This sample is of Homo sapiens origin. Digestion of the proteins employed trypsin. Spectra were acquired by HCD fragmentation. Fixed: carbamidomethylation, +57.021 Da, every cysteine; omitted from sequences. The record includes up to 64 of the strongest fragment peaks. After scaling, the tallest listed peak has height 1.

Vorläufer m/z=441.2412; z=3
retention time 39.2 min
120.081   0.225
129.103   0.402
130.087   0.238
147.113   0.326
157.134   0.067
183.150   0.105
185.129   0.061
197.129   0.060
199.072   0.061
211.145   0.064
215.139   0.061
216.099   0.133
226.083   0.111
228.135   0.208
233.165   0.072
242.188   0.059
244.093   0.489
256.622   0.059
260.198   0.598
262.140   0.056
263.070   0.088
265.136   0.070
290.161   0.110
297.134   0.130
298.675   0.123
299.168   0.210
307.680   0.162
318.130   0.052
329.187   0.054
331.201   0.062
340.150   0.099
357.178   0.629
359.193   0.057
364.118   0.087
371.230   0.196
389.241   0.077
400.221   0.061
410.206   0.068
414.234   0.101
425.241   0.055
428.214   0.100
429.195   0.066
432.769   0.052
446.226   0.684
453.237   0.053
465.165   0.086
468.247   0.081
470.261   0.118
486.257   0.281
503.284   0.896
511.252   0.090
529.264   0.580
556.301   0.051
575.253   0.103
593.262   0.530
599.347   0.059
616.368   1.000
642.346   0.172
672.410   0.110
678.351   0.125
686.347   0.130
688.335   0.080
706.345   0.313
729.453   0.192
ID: KTTDM[Oxidation]ILNEIK
Match confidence: high
Alternatives: none
PTMs: oxidation on M5 | Elemental formula: C56H100N14O20S | Intensity explained: 78% | Bonds covered: 8 of 10 | Protein match: Cobalamin binding intrinsic factor (CBLIF, P27352) | Location: 248-258 | Residues the ladder does not order: K1-T3
Ions assigned:
mz,ion
616.368,y(5)
503.284,y(4)
446.226,b(4)
357.178,int(LNE)
260.198,y(2)
529.264,b(5)-64
593.262,b(5)
244.093,int(NE)
129.103,y(1)-18
147.113,y(1)
706.345,b(6)
486.257,y(4)-17
130.087,y(1)-17
228.135,int(LN)
371.230,y(3)-18
729.453,y(6)
642.346,b(6)-64
216.099,int(NE-28)
297.134,b(5)^2
678.351,a(6)
470.261,int(ILNE)
226.083,int(NE-18)
575.253,b(5)-18
428.214,b(4)-18
263.070,int(DM[Oxidation])
364.118,int(TDM[Oxidation])
465.165,int(TTDM[Oxidation])
688.335,b(6)-18
389.241,y(3)
429.195,b(4)-17
331.201,b(3)
599.347,y(5)-17
242.188,y(2)-18
318.130,int(TTD)